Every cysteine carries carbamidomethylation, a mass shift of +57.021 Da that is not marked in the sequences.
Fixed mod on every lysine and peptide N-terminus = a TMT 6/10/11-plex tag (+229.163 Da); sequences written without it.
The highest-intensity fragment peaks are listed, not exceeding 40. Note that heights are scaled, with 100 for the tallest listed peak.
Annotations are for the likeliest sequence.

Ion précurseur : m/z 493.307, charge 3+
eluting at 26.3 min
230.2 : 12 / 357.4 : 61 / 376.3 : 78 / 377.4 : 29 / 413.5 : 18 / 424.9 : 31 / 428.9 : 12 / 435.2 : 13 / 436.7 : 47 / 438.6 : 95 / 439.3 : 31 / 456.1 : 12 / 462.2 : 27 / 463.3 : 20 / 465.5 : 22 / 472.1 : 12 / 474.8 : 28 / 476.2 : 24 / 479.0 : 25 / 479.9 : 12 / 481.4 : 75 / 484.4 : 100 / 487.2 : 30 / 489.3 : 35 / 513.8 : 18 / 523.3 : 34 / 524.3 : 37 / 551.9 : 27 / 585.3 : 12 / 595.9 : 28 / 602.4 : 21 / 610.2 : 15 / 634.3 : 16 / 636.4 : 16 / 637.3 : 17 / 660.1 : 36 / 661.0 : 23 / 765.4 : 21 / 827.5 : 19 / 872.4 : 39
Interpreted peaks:
- 438.6: b5 2+
- 376.3: y1
- 357.4: b4 2+
- 489.3: y2
- 551.9: b7 2+
- 602.4: y3
- 765.4: y4
- 585.3: b3
What it could be:
1. FHAQYLLK (confidence 0.99)
Modified residues: only the fixed ones; Calculated monoisotopic mass: 1476.8859 Da; Observed mass: 1476.899 Da

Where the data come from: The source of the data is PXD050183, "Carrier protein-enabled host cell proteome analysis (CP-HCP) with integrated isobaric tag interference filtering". This one is from Escherichia coli. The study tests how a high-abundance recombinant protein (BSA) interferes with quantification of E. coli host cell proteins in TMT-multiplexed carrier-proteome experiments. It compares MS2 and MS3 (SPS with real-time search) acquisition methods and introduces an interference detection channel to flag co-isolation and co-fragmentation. Sample conditions: strain: DH5-alpha; material: cell lysate digest; medium: LB broth. Protease for the digest: trypsin. Fragment spectra were generated by CID and measured on Orbitrap Fusion. Fragment masses are of low resolution, good to about 0.5 m/z.